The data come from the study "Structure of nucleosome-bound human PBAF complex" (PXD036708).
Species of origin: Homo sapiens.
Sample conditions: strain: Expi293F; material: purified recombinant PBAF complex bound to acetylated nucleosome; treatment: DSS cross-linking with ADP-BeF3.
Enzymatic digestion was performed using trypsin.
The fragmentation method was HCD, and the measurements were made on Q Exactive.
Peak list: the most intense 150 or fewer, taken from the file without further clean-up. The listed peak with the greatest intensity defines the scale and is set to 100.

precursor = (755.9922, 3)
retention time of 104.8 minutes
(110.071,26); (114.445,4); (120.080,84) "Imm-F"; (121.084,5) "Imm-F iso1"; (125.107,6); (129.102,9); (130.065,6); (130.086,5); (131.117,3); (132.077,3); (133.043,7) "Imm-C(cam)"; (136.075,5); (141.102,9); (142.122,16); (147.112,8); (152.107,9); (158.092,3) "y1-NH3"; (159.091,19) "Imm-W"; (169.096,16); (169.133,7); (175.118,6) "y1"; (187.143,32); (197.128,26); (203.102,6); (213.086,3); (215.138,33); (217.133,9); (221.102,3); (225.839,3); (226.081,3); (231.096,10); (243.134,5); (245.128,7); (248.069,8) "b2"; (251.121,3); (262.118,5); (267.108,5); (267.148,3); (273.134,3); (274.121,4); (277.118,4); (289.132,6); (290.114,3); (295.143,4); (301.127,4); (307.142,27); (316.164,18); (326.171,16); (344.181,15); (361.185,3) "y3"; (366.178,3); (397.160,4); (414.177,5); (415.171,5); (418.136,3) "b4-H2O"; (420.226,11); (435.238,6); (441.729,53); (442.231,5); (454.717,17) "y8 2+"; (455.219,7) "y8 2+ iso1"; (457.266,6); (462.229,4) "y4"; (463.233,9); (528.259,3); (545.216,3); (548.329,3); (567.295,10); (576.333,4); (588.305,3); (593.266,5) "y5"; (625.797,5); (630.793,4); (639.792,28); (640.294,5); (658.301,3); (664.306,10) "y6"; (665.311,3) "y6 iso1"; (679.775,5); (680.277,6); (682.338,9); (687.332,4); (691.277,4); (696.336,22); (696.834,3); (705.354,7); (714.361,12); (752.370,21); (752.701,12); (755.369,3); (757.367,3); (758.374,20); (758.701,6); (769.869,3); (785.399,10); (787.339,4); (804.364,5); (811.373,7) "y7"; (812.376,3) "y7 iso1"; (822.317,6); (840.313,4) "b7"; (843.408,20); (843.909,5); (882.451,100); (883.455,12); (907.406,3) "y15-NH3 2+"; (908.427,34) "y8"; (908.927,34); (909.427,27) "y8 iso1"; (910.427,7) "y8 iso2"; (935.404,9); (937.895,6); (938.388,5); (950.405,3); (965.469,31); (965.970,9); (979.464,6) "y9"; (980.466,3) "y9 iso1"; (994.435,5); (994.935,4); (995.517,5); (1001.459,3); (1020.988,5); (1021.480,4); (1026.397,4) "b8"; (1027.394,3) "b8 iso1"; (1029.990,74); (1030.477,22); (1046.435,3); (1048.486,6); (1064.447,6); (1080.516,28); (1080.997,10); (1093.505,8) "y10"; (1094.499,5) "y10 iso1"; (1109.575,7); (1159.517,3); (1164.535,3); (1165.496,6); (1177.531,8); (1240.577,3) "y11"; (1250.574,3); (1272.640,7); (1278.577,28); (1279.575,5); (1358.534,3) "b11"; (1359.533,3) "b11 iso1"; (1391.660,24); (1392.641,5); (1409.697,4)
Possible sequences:
#1 SC[Carbamidomethyl]STFEQWFNAPFAMTGER: 99%
Modifications: carbamidomethylation on C2 | Chemical formula: C100H140N26O31S2 | Monoisotopic mass: 2264.9619 Da | Bonds covered: 12 of 18 | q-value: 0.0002 | Protein match: SWI/SNF-related matrix-associated actin-dependent regulator of chromatin subfamily A member 2 (SMARCA2, P51531) | Location: 905-923 | Species: Homo sapiens | Precursor neutral mass: 2264.955 Da | Residues the ladder does not order: S1-C2, S3-Q7, G17-E18